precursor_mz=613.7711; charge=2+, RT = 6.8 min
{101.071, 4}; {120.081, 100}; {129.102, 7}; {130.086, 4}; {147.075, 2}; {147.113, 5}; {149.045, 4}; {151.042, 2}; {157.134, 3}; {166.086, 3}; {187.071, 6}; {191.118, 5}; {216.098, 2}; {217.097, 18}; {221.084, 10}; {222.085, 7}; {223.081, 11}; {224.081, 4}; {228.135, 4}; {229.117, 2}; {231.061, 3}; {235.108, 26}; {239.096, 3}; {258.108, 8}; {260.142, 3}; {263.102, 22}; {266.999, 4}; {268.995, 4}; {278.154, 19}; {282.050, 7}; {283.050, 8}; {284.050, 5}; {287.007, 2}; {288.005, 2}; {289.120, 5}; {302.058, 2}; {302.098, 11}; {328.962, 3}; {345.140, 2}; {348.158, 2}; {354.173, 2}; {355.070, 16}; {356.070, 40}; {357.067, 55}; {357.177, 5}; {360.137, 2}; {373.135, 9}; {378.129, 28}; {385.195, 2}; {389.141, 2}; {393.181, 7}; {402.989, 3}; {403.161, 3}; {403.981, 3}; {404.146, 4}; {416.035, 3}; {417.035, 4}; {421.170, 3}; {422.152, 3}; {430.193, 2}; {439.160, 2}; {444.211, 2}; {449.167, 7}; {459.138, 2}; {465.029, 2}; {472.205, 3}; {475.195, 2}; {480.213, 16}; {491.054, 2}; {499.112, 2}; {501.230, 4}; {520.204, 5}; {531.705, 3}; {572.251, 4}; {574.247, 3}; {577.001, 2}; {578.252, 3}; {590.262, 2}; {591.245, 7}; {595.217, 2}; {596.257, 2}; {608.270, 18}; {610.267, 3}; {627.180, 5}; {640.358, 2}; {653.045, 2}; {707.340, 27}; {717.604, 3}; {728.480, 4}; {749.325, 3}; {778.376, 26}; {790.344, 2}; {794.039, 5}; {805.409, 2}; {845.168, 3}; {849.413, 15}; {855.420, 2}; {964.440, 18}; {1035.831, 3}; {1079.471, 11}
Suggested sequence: FDDAAVQSDMK 99%
Modified residues: none; Formula: C51H79N13O20S; Theoretical neutral mass: 1225.5285 Da; Mass error: -0.7 ppm; Bonds covered: 10 of 10; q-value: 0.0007; Protein: Heat shock 70 kDa protein cognate 4 (Hsc70-4, P11147); Measured neutral mass: 1225.528 Da
Peaks accounted for:
ion	m/z
imm. Q	101.071
imm. F	120.081
y1-H2O	129.102
y1-NH3	130.086
y1	147.113
int. DA	187.071
int. QS	216.098
int. VQ	228.135
int. DD	231.061
a2	235.108
int. DAA	258.108
y2-H2O	260.142
b2	263.102
y2	278.154
int. DDA	302.098
y6++	354.173
int. DAAV	357.177
int. DDAA	373.135
b3	378.129
y3	393.181
a4	421.170
int. VQSD	430.193
b4	449.167
y4	480.213
b5	520.204
y5-H2O	590.262
y5-NH3	591.245
y5	608.270
y6	707.340
y7	778.376
y8	849.413
y9	964.440
y10	1079.471

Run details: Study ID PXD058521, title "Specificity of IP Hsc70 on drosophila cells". Organism(s): Drosophila melanogaster. The sample: material: cells. Cleavage enzyme: trypsin. Tandem mass spectra were obtained on Q Exactive HF by means of HCD fragmentation.